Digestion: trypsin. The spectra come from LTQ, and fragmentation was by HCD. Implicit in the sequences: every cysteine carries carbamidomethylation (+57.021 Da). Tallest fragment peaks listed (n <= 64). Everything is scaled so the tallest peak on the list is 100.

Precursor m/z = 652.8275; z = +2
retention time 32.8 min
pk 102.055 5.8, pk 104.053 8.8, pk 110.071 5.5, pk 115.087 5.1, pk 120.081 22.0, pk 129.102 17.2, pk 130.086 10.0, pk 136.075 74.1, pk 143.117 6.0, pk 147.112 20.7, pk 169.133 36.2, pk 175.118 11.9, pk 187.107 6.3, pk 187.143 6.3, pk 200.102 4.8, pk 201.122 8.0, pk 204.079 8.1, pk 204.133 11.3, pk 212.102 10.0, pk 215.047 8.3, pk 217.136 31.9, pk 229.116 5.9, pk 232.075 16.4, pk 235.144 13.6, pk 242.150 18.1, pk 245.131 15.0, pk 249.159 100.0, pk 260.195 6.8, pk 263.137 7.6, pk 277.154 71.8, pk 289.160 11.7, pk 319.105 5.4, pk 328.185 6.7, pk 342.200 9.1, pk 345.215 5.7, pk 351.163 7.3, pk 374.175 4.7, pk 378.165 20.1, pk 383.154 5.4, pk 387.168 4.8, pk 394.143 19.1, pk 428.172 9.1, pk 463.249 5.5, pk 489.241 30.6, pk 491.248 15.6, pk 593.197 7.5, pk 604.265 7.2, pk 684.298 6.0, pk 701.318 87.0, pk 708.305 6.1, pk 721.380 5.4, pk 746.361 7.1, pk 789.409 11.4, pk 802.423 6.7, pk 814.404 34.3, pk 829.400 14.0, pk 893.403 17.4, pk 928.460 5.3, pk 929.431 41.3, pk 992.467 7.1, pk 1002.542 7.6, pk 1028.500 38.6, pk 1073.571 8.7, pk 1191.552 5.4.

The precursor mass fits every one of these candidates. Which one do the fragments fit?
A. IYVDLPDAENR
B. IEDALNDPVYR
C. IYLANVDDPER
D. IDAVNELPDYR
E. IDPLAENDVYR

Best fit: A

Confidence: 99%
Identified fragments: imm. E at 102.06 | imm. Y at 136.08 | y1 at 175.12 | internal DL-CO at 201.12 | internal DL at 229.12 | internal YV-CO at 235.14 | a2 at 249.16 | internal YV at 263.14 | b2 at 277.15 | y2 at 289.16 | internal VDL at 328.19 | y6++ at 351.16 | internal YVD at 378.17 | y4 at 489.24 | b4 at 491.25 | y5 at 604.27 | y6-NH3 at 684.30 | y6 at 701.32 | y7 at 814.40 | y8 at 929.43 | y9 at 1028.50 | y10 at 1191.55